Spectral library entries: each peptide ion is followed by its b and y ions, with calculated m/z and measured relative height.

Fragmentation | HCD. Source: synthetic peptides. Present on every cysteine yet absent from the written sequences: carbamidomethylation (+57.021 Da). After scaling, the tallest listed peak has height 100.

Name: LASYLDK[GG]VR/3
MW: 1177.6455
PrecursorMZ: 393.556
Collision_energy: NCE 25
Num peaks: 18
175.119 20 y1
185.128 34 b2
258.666 3 y3++
272.160 7 b3
274.187 31 y2
316.180 3 y4++
372.722 15 y5++
435.224 7 b4
454.253 23 y6++
497.769 13 y7++
516.325 29 y3
533.288 12 y8++
548.308 1 b5
631.352 100 y4
663.335 1 b6
744.436 86 y5
907.500 13 y6
994.532 2 y7

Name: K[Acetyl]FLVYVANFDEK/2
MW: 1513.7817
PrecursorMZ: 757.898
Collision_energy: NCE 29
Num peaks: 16
147.113 2 y1
276.155 5 y2
318.181 83 b2
391.182 7 y3
431.265 84 b3
530.334 16 b4
538.251 10 y4
652.294 17 y5
693.397 5 b5
723.331 37 y6
792.465 3 b6
822.399 29 y7
985.463 100 y8
1084.531 62 y9
1197.615 72 y10
1344.683 10 y11

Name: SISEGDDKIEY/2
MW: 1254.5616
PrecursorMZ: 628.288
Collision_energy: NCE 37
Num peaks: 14
182.081 61 y1
201.123 100 b2
288.155 24 b3
424.208 3 y3
552.303 17 y4
667.330 13 y5
704.273 4 b7
782.357 5 y6
832.368 6 b8
839.378 28 y7
945.452 13 b9
968.421 4 y8
1055.453 28 y9
1074.495 7 b10

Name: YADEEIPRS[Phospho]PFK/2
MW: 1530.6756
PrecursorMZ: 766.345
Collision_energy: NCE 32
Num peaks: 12
147.113 34 y1
235.108 43 b2
350.135 51 b3
391.234 33 y3
406.197 9 y6++
479.177 17 b4
608.220 46 b5
649.295 16 y10++
684.813 15 y11++
811.386 100 y6
924.470 15 y7
1182.555 12 y9

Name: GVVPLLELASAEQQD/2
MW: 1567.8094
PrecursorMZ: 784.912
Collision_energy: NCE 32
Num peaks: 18
134.045 19 y1
157.097 67 b2
256.166 61 b3
262.103 100 y2
353.218 18 b4
390.162 37 y3
466.302 11 b5
519.205 7 y4
579.386 31 b6
590.242 12 y5
677.274 24 y6
708.429 31 b7
748.311 15 y7
821.513 15 b8
861.395 25 y8
892.550 26 b9
1103.521 7 y10
1313.658 13 y12

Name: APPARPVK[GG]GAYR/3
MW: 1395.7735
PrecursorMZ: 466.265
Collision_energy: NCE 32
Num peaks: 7
169.097 4 b2
175.119 1 y1
466.241 1 y4
566.323 4 y9++
614.849 100 y10++
663.375 4 y11++
904.500 4 y7

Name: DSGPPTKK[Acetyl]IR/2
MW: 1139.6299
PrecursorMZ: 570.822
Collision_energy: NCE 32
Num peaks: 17
175.119 9 y1
203.066 2 b2
260.088 3 b3
288.203 4 y2
357.140 6 b4
392.756 13 y6++
441.282 100 y7++
458.309 10 y3
469.793 66 y8++
513.309 72 y9++
586.404 9 y4
687.451 11 y5
784.504 66 y6
853.441 4 b8
881.557 14 y7
938.578 7 y8
966.525 4 b9

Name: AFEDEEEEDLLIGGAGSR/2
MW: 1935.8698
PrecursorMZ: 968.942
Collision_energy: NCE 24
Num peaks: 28
175.119 2 y1
219.113 12 b2
262.151 2 y2
319.172 13 y3
348.155 4 b3
390.210 4 y4
447.231 14 y5
463.182 6 b4
504.252 100 y6
592.225 7 b5
617.337 45 y7
721.268 7 b6
730.421 25 y8
843.505 9 y9
850.310 6 b7
859.889 1 y16++
958.532 14 y10
979.353 4 b8
1087.574 13 y11
1094.380 7 b9
1207.464 11 b10
1216.617 14 y12
1320.548 10 b11
1345.659 9 y13
1433.632 4 b12
1474.702 3 y14
1589.729 5 y15
1718.771 2 y16

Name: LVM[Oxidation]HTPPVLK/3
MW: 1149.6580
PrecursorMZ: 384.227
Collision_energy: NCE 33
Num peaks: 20
147.113 56 y1
213.160 11 b2
228.663 2 y4++
249.131 6 b4++
260.197 43 y2
277.189 7 y5++
299.655 2 b5++
348.181 3 b6++
359.265 8 y3
360.195 8 b3
396.242 15 y7++
456.318 38 y4
469.760 7 y8++
497.254 6 b4
519.294 4 y9++
553.371 100 y5
598.302 10 b5
654.419 25 y6
791.477 10 y7
891.476 2 b8